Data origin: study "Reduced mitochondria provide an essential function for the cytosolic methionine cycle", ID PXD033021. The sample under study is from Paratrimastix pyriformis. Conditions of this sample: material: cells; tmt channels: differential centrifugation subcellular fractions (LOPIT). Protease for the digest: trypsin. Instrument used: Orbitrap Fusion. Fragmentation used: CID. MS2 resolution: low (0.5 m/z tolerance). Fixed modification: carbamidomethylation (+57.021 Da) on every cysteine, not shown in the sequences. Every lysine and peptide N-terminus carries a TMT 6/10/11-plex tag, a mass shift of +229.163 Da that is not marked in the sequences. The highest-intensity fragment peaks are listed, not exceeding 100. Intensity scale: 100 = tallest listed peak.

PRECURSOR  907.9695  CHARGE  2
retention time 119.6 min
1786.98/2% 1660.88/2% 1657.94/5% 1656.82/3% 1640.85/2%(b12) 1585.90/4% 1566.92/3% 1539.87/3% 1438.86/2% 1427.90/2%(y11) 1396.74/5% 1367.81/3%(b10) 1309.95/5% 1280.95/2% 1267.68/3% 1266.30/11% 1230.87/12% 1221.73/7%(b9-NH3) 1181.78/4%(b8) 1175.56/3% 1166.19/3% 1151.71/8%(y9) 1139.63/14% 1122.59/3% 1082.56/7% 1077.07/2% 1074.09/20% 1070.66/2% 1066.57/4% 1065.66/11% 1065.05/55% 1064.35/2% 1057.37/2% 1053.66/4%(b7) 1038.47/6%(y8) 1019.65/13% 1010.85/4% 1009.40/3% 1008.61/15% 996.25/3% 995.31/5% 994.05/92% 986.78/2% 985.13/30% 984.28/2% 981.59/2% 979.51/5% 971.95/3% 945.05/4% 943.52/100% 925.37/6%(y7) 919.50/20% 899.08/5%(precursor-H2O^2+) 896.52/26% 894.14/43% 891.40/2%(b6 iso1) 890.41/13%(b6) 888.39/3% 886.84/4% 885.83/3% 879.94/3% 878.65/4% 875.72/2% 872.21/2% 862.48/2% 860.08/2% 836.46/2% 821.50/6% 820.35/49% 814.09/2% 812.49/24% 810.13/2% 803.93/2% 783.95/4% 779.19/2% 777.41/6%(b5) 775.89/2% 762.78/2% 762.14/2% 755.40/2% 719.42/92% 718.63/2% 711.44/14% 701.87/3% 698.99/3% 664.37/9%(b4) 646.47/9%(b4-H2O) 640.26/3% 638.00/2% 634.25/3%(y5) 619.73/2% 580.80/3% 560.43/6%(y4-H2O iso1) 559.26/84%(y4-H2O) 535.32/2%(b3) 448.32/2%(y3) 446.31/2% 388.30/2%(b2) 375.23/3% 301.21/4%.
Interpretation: GTFELLYQGECLR
Match confidence: strong
Modified residues: only the fixed ones | Molecular formula: C78[13C]4H128N19[15N]O24S | Calculated monoisotopic mass: 1813.9236 Da | Precursor mass error: +0.5 ppm | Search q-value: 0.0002 | Protein match: Uncharacterized protein (PAPYR_4640, A0ABQ8UJE6) | Neutral mass: 1813.924 Da